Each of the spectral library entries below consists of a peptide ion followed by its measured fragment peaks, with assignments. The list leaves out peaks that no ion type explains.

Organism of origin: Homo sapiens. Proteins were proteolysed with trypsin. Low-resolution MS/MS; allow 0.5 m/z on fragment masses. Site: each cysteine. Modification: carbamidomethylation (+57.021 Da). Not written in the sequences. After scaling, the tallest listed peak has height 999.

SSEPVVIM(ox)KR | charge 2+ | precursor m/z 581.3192
429.96 (999) y7(2+)
450.26 (46) y3
482.39 (27) b5-H2O
485.66 (363) y8-H2O(2+) or b9-H2O(2+)
494.52 (87) y8(2+) or b9(2+)
500.47 (59) b5
563.45 (211) y4
564.33 (79) y4 isotope
572.19 (253) precursor-H2O(2+)
662.59 (271) y5
663.57 (47) y5 isotope
761.56 (45) y6
858.45 (378) y7
859.71 (183) b8
Reliability: 0.99